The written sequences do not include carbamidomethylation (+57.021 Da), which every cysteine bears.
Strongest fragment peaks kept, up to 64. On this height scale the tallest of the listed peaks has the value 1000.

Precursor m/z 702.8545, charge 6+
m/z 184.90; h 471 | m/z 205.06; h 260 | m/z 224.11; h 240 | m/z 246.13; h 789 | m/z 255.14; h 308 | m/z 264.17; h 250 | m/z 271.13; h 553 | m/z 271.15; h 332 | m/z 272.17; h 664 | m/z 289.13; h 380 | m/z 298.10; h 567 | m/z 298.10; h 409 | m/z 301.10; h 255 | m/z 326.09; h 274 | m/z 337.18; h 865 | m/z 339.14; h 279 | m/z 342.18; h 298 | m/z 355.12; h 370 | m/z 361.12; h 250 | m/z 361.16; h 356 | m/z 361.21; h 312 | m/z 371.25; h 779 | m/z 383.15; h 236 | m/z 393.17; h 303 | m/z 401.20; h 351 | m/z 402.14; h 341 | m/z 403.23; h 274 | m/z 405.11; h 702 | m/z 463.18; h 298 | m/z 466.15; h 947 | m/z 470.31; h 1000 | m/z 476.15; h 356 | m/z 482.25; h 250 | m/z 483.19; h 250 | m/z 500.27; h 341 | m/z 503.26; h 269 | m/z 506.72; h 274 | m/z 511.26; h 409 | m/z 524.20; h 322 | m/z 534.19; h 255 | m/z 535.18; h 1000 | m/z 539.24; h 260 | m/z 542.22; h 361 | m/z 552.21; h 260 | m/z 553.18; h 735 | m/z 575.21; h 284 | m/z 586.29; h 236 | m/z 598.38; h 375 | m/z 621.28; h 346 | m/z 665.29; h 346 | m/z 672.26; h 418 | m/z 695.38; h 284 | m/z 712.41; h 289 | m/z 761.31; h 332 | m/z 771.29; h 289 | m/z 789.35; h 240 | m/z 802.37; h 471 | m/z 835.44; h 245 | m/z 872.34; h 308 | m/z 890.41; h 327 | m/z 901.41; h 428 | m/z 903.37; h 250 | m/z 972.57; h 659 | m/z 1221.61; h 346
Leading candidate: IIQCHGSFATASCLICKYKVDCEAVRGDIFNQVVPR
Assignment confidence: uncertain, 60%
Fragment matches:
y4 470.31
y3 371.25
y2 272.17
y8 972.57
b16-H2O(2+) 901.41
y5 598.38
y2-NH3 255.14
y6 712.41
y6-NH3 695.38

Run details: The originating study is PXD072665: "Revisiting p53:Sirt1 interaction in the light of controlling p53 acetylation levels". Organism of origin: Homo sapiens. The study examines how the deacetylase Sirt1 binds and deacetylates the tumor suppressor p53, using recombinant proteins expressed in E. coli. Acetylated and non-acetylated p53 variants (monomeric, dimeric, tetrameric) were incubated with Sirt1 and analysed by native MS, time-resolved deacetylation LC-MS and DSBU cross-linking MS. The digestion used trypsin.